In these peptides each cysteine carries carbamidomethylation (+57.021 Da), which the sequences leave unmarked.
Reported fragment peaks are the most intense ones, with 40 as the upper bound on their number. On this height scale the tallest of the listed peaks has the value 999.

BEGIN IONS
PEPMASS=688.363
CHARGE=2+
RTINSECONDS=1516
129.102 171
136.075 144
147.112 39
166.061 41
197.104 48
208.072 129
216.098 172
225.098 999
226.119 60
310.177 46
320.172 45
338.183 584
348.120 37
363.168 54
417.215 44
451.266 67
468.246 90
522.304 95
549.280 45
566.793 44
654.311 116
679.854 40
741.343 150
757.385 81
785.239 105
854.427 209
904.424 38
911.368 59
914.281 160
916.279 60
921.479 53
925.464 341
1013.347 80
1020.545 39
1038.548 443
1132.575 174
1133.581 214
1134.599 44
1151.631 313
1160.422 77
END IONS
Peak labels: y_1 = 147.112, y_2 = 310.177, y_4 = 468.246, y_6 = 654.311, y_7 = 741.343, y_8 = 854.427, y_9 = 925.464, y_10 = 1038.548, y_11 = 1151.631, b_2 = 225.098, b_3 = 338.183, b_4 = 451.266, b_5 = 522.304, y_1-H2O = 129.102, y_10-H2O = 1020.545, y_11-NH3 = 1134.599, b_3-H2O = 320.172, a_2 = 197.104, precursor-NH3 2+ = 679.854, imm. Y = 136.075
Matches:
  SHIIAISGEGTYK	0.99
Modifications: none; Matched intensity: 70%; Bonds covered: 9 of 12; Protein match: Hypothetical lipoprotein (Fjoh_3339, A5FEM0); Neutral mass: 1374.711 Da; Order not shown by the fragments: S1-H2, G8-E9, G10-T11

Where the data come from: organism=Flavobacterium johnsoniae UW101. Sample details: strain: UW101; extract: SDS-PAGE gel bands, trypsin digest. Proteolysis: trypsin. Mass spectrometer used: Orbitrap Fusion Lumos.